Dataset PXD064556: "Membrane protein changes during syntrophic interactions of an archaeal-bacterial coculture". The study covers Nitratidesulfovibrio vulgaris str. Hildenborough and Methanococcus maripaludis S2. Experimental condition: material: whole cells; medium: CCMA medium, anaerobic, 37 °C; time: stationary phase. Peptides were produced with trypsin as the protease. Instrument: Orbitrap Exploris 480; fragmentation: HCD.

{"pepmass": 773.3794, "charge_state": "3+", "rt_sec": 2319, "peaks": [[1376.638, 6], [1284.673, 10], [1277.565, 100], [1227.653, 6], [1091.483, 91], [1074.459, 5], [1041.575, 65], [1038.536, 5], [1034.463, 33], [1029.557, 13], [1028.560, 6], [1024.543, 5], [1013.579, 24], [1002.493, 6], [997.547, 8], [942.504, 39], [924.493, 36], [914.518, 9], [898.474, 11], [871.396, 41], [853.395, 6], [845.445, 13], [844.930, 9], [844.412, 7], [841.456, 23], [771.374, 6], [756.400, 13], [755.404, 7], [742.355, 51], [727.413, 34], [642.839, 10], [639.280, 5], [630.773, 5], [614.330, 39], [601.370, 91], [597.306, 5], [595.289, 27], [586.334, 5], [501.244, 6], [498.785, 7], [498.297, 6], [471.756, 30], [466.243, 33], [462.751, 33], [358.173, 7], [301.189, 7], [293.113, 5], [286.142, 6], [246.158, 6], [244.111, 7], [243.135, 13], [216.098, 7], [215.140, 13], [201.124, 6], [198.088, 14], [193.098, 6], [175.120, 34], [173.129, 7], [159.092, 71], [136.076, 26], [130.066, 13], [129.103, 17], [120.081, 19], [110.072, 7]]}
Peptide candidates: {"TRDQLLNTVWGYEFEGYAR": 0.99}
Modifications: none
Elemental formula: C105H152N28O32
Precursor mass error: +1.6 ppm
Share of listed intensity explained: 76%
Cleavages seen: 14 of 18
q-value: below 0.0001
From protein: Phosphate regulon transcriptional regulatory protein PhoB (phoB, Q72D47)
Position in protein: 179-197
Taxon: Nitratidesulfovibrio vulgaris
Precursor neutral mass: 2317.116 Da
Ion assignments: 1277.57 is y10 | 1091.48 is y9 | 159.09 is immonium W | 1041.58 is b9 | 742.36 is y6 | 871.40 is y7 | 942.50 is b8 | 614.33 is b5 | 924.49 is b8-H2O | 175.12 is y1 | 727.41 is b6 | 466.24 is y4 | 462.75 is b8-H2O 2+ | 1034.46 is y8 | 471.76 is b8 2+ | 595.29 is y5 | 136.08 is immonium Y | 1013.58 is a9 | 841.46 is b7 | 120.08 is immonium F | 198.09 is int NT-H2O | 642.84 is b11 2+ | 1284.67 is b11 | 244.11 is int WG | 216.10 is int NT | 173.13 is int TV-CO | 501.24 is b4 | 1227.65 is b10 | 201.12 is int TV | 853.40 is y7-H2O | 246.16 is y2 | 1376.64 is y11 | 630.77 is y10-NH3 2+ | 1074.46 is y9-NH3 | 639.28 is y10 2+ | 586.33 is a5 | 293.11 is int YE | 597.31 is b5-NH3 | 1024.54 is b9-NH3